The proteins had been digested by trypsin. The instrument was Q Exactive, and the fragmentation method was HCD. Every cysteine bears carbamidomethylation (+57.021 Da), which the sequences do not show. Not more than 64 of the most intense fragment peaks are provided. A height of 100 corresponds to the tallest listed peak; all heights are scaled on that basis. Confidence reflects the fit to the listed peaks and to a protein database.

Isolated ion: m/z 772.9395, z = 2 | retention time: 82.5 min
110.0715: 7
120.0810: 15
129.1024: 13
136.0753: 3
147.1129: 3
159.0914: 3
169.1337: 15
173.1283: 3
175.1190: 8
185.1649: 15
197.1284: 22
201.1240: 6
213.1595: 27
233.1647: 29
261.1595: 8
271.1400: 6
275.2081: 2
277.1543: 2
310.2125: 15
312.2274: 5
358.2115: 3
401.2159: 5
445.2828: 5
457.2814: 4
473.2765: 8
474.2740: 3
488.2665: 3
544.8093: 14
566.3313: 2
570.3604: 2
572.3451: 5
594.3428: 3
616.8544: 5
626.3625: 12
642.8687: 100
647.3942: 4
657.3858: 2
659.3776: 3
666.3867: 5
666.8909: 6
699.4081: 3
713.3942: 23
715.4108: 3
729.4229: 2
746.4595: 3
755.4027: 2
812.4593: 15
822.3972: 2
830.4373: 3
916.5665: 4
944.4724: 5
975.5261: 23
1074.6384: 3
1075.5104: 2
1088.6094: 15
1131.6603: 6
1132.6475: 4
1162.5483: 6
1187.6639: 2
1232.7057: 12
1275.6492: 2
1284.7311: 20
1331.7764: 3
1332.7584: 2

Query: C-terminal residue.
Residue: arginine (R).

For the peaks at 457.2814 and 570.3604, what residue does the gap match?
The gap comes to 113.0790. The residue that fits is leucine or isoleucine (L/I), residue mass 113.0841.

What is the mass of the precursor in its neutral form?
With 1.00728 as the proton mass, (m/z − 1.00728) × 2 = 1543.864 Da.

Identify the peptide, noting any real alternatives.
{"FIPVLYVSPKPER": 0.90}

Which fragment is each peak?
y11++ (642.8687), a2 (233.1647), y8 (975.5261), y6 (713.3942), internal-PV (197.1284), y11 (1284.7311), internal-IPV (310.2125), internal-PV-CO (169.1337), y9 (1088.6094), y7 (812.4593), F immonium (120.0810), y9++ (544.8093), y5 (626.3625), b2 (261.1595), internal-PVLY (473.2765), y1 (175.1190), y3 (401.2159), internal-PVLYV (572.3451), b4 (457.2814), Y immonium (136.0753), b6-H2O (715.4108), y10++ (594.3428), b3 (358.2115), y8++ (488.2665), y12++ (699.4081), internal-PVLYVS (659.3776), b5 (570.3604), internal-LY (277.1543)
Probably mixed in: VLVTGGTGLVGMALKK (2+), giving y1 (147.1129), b2 (213.1595), y2 (275.2081), b3 (312.2274), y6 (647.3942), y7 (746.4595), y9 (916.5665), y11 (1074.6384), y12 (1131.6603), y13 (1232.7057), y14 (1331.7764)